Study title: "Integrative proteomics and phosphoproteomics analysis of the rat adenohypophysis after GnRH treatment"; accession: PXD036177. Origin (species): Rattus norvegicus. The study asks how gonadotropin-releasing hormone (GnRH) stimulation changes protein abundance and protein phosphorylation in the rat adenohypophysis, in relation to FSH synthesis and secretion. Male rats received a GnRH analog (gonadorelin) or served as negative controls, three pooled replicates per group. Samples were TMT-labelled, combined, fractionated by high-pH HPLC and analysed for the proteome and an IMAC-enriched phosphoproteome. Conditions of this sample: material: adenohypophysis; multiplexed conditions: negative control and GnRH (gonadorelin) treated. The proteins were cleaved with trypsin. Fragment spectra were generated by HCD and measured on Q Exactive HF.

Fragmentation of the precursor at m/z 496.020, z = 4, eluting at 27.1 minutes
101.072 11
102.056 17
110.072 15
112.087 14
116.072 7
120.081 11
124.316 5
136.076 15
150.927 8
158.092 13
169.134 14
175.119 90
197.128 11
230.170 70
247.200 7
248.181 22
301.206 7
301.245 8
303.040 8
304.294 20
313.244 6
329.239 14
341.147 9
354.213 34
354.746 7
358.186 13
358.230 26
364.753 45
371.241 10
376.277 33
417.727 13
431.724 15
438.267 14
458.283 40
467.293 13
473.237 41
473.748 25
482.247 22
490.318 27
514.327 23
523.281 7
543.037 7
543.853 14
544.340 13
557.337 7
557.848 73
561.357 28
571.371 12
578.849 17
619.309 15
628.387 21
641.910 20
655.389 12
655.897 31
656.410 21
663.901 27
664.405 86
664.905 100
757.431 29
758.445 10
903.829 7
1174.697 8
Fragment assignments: 101.072 [imm(Q)], 102.056 [imm(E)], 110.072 [imm(H)], 120.081 [imm(F)], 136.076 [imm(Y)], 230.170 [whole tag], 301.206 [b1], 358.186 [b5^2], 376.277 [y1], 431.724 [b6^2], 438.267 [b2], 473.237 [b7-H2O^2], 482.247 [b7^2], 490.318 [y2], 561.357 [y3]
Assignment: (tmt)-AHYGGFTVQTEANK(tmt), probability 0.99
Modifications: a TMT 6/10/11-plex tag on the N-terminus and a TMT 6/10/11-plex tag on K14
Theoretical neutral mass: 1980.0471 Da
Explained intensity: 25%
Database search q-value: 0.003
Protein's organism: Rattus norvegicus